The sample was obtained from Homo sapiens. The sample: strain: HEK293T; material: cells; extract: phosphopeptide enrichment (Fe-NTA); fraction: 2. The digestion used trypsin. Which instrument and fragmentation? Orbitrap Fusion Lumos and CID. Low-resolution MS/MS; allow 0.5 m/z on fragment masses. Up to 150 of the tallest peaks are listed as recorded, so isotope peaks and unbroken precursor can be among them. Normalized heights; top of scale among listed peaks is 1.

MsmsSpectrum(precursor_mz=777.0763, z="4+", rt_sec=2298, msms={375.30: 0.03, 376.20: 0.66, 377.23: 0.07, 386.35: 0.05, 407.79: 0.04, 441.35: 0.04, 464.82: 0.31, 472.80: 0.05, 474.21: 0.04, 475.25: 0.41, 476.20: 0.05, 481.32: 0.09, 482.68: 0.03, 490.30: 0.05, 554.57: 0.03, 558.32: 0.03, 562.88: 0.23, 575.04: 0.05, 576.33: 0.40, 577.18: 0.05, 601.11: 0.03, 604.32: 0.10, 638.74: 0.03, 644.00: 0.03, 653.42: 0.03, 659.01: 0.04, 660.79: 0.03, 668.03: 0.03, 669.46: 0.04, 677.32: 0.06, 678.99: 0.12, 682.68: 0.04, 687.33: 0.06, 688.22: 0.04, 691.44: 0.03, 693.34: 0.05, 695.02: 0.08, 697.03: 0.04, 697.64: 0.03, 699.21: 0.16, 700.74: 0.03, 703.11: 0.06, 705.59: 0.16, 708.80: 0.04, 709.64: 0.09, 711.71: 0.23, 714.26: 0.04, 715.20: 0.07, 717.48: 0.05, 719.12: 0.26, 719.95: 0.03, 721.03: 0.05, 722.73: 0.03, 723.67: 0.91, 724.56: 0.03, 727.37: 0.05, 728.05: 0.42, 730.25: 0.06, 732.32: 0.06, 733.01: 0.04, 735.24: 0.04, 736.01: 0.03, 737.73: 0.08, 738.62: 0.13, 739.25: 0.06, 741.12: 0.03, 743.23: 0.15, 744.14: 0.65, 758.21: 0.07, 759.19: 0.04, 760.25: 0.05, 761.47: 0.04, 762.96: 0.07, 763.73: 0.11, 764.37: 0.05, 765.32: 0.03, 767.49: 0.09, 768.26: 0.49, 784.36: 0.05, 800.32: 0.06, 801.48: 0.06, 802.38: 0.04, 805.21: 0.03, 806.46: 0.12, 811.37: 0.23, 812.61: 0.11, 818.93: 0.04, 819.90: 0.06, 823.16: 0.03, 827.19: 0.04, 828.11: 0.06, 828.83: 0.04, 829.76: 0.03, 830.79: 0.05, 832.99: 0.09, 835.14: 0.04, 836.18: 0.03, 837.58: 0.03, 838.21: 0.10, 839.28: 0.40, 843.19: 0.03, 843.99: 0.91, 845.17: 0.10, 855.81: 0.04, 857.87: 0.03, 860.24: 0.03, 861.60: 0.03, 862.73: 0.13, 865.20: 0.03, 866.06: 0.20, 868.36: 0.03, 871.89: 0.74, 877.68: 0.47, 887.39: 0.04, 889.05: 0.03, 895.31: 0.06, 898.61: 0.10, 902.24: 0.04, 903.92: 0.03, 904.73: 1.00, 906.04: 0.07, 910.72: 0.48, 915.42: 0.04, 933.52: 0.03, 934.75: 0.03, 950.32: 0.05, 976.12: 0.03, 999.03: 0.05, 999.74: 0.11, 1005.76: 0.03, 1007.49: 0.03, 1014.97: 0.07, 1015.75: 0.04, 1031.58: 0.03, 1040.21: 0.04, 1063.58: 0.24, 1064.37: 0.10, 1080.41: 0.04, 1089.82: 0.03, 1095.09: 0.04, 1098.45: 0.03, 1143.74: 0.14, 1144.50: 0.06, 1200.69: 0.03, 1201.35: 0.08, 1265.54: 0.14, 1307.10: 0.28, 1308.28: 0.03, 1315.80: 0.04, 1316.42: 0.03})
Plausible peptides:
1. [TMT6plex]-RPTETNPVT[Phospho]S[Phospho]NS[Phospho]DEEC[Carbamidomethyl]NETVK[TMT6plex] | good, 95%
Modified residues: a TMT 6/10/11-plex tag on the N-terminus, phosphorylation on T9, phosphorylation on S10, phosphorylation on S12, carbamidomethylation on C16 and a TMT 6/10/11-plex tag on K21
Calculated mass: 3104.2854 Da
Precursor error: -3.0 ppm
Measured neutral mass: 3104.276 Da
Marked peaks: 376.20 -> y1, 768.26 -> y11-H3PO4++, 877.68 -> b12++, 728.05 -> b10-H2O++, 475.25 -> y2, 576.33 -> y3, 464.82 -> b6++, 1307.10 -> b19-H2O++, 562.88 -> b8++, 705.59 -> y4, 1143.74 -> b16++, 1265.54 -> b18++, 999.74 -> b14++, 604.32 -> b9-H3PO4++, 377.23 -> y1 M+1, 577.18 -> y3 M+1, 476.20 -> y2 M+1